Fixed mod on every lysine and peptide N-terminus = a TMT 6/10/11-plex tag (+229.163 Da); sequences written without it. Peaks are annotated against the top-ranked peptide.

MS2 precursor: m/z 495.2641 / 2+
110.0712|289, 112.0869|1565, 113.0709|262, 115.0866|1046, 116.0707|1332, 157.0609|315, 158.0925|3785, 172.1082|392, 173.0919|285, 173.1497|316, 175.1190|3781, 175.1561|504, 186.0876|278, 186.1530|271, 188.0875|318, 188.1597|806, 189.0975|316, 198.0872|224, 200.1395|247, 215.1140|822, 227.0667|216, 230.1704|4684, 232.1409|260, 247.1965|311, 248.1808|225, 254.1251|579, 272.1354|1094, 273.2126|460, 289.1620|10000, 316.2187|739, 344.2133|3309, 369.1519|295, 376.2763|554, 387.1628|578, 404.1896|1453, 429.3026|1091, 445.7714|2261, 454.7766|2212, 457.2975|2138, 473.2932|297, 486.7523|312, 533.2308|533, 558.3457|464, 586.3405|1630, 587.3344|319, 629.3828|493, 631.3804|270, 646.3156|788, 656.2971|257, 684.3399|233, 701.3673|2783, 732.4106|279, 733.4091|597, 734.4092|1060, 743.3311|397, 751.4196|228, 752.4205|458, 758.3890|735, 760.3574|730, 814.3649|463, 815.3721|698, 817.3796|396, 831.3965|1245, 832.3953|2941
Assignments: y1 +R = 175.1190 | y2 +G = 232.1409 | y3 +G = 289.1620 | y4 +D = 404.1896 | y5 +E = 533.2308 | y6 +I = 646.3156 | b1 +N = 344.2133 | b2 +I = 457.2975 | b3 +E = 586.3405 | b4 +D = 701.3673 | b5 +G = 758.3890 | y1-NH3 = 158.0925 | y2-NH3 = 215.1140 | y3-NH3 = 272.1354 | y4-NH3 = 387.1628 | b4-NH3 = 684.3399 | a1 = 316.2187 | a2 = 429.3026 | a3 = 558.3457 | prec-NH3++ = 486.7523 | Imm-R-NH3 = 112.0869 | tag ion = 230.1704
Best match: NIEDGGR
Match probability: 99%
Modified residues: only the fixed ones
Monoisotopic mass: 988.5141 Da
Error: -0.4 ppm
Share of listed intensity explained: 63%
Backbone bonds with an ion: 6 of 6
Protein match: E3 ubiquitin-protein ligase Topors (TOPORS, Q9NS56)
Neutral mass: 988.514 Da
Order not fixed by the main ion series: none

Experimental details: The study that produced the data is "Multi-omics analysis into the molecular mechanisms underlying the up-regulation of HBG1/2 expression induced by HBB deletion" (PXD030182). The sample derives from Homo sapiens. Conditions of this sample: strain: HUDEP2; material: cells; mixed conditions: wild type and HBB knockout. Proteins were cut into peptides with trypsin. Data were collected with HCD fragmentation on LTQ Orbitrap.